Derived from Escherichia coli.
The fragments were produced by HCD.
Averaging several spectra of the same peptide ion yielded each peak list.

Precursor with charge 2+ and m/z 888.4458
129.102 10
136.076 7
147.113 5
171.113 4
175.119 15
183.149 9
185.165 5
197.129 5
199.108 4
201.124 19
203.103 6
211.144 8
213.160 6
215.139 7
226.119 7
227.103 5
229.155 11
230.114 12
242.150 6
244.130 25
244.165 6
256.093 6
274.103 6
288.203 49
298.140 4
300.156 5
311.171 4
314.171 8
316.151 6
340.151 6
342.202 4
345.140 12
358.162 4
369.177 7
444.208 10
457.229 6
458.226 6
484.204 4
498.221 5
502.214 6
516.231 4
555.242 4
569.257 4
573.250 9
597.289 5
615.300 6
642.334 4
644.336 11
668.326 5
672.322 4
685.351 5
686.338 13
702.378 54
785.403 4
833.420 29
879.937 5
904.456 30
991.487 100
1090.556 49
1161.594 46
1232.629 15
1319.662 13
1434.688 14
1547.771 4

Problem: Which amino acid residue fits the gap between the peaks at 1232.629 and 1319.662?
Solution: That is a gap of 87.033, so it matches serine (S) (residue mass 87.032).

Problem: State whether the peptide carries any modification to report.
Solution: Negative.

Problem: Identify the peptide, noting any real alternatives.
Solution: VEIDSAAVSAMPTTDLR
Conf.: high, 99%

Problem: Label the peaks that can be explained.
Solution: [(175.119, "y1"), (288.203, "y2"), (702.378, "y6"), (833.420, "y7"), (904.456, "y8"), (991.487, "y9"), (1090.556, "y10"), (1161.594, "y11"), (1232.629, "y12"), (1319.662, "y13"), (1434.688, "y14"), (1547.771, "y15"), (342.202, "b3"), (457.229, "b4"), (615.300, "b6"), (686.338, "b7"), (785.403, "b8"), (685.351, "y6-NH3"), (597.289, "b6-H2O"), (668.326, "b7-H2O"), (201.124, "a2"), (879.937, "p-NH3++"), (171.113, "int AV"), (199.108, "int PT"), (203.103, "int TT"), (230.114, "int SAA"), (242.150, "int AAV"), (256.093, "int DSA-H2O"), (274.103, "int DSA"), (298.140, "int IDS-H2O"), (300.156, "int PTT"), (316.151, "int IDS"), (340.151, "int EID-H2O"), (345.140, "int DSAA"), (358.162, "int EID")]

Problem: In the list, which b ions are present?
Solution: b3, b4, b6, b7 and b8.

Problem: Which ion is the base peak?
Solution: Identity of m/z 991.487: y9 - the last 9 residues (SAMPTTDLR), charge 1+.

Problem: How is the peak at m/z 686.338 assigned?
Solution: The peak at m/z 686.338 is assigned to b7, which represents the first 7 residues (VEIDSAA), charge 1+.